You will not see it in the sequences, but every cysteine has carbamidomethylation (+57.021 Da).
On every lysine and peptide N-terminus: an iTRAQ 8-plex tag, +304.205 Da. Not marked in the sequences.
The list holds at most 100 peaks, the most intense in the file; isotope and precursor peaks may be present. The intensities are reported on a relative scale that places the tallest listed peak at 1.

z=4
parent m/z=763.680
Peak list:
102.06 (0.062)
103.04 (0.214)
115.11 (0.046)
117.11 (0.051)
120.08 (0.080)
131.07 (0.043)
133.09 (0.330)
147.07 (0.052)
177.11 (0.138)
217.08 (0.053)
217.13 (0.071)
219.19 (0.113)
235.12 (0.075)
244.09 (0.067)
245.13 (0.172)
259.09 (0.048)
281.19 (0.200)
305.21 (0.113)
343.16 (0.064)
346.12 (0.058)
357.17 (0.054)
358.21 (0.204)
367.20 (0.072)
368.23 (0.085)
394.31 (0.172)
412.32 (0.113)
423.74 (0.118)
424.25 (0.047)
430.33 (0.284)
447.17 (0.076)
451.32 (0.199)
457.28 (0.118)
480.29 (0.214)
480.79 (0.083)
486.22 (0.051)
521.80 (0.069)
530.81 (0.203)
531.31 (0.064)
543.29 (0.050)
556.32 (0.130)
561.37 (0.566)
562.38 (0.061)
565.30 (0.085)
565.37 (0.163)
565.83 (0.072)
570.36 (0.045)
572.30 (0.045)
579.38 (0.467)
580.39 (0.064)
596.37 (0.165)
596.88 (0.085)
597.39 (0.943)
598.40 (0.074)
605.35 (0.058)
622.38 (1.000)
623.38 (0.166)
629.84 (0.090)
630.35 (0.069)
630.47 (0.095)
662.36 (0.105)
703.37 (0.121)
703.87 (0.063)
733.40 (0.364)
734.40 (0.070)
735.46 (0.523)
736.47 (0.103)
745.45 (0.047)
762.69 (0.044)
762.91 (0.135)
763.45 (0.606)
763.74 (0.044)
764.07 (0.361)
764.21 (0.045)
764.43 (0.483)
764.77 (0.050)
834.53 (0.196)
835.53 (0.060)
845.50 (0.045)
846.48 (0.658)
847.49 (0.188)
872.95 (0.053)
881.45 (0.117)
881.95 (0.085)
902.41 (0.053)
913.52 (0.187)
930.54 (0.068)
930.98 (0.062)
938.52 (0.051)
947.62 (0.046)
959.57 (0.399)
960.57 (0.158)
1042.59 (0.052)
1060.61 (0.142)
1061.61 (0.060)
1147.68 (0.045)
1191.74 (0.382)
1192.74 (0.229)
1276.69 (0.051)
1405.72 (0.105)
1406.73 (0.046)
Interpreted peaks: 451.32 y1+, 622.38 y3+, 735.46 y4+, 368.23 y4++, 834.53 y5+, 947.62 y6+, 1191.74 y8+, 596.37 y8++, 662.36 b3+, 733.40 b4+, 846.48 b5+, 959.57 b6+, 1060.61 b7+, 1276.69 b9+, 1405.72 b10+, 605.35 y3-NH3+, 1042.59 b7-H2O+, 343.16 int. QDV, 346.12 int. SEE, 357.17 int. LQD, 358.21 int. PFL, 447.17 int. TSEE, 457.28 int. VPFL, 486.22 int. ELQD, 570.36 int. PFLVL, 102.06 imm. E, 305.21 tag ion, 115.11 tag reporter, 117.11 tag reporter, 623.38 y3+ isotope, 734.40 b4+ isotope, 736.47 y4+ isotope, 835.53 y5+ isotope, 847.49 b5+ isotope, 960.57 b6+ isotope, 1061.61 b7+ isotope, 1192.74 y8+ isotope, 1406.73 b10+ isotope
Rank 1: ELDALLTSEELQDVPFLVLGNK, probability 99%
Mods: only the fixed ones; Elemental formula: C124[13C]14H227N31[15N]2O43; Explained intensity: 42%; Cleavages seen: 13 of 21; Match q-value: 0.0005; From protein: Uncharacterized protein (Sar1a, B7FXX2); Location: 109-130; Organism: Phaeodactylum tricornutum; Observed mass: 3050.691 Da

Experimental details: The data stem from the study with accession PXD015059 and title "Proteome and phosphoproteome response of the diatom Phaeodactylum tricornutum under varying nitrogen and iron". Organism: Phaeodactylum tricornutum. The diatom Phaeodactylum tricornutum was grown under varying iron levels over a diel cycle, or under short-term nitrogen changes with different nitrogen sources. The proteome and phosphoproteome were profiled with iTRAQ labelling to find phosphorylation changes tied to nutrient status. The enzyme used for digestion was trypsin. These spectra were measured on LTQ Orbitrap Velos.